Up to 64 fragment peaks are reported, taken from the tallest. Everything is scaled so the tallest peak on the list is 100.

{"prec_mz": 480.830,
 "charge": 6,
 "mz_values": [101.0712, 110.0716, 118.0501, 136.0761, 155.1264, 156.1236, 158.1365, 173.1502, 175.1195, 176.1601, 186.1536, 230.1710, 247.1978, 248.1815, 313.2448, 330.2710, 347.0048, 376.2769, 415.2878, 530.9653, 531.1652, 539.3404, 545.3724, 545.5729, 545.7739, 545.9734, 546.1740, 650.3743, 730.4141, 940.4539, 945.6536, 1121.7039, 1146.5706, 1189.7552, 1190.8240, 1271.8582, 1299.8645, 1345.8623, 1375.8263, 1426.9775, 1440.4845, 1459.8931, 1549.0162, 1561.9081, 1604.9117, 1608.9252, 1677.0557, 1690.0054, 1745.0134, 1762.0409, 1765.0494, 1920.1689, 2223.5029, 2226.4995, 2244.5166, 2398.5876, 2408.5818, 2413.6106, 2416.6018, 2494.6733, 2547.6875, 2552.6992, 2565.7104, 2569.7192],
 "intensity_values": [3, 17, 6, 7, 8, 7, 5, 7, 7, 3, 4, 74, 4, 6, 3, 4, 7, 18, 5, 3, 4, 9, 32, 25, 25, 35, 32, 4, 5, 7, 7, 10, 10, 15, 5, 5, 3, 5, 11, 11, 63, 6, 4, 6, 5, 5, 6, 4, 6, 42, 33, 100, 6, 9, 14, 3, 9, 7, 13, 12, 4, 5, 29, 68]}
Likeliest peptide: AAK(tmt)PK(tmt)AAK(tmt)PK(tmt)AAK(tmt)PK(tmt) (tentative)
Observed mass: 2878.936 Da
Peak assignments: 376.2769 -> y1 | 1426.9775 -> y7 | 1190.8240 -> y12++ | 945.6536 -> b10-H2O++ | 1440.4845 -> parent++ | 230.1710 -> intact tag

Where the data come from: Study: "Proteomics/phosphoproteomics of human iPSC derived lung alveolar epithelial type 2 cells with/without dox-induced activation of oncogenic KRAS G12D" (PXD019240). Source organism: Homo sapiens. Sample details: strain: iPSC line with NKX2-1 GFP and SFTPC tdTomato reporters; material: iPSC-derived alveolar epithelial type 2 cells; genotype: doxycycline-inducible KRAS G12D in AAVS1; extract: whole proteome; tmt mix: doxycycline vs vehicle. The protease here was trypsin. These spectra were measured on Q Exactive HF-X. Where isotope peaks gave a fragment's charge, it was converted to its singly charged m/z.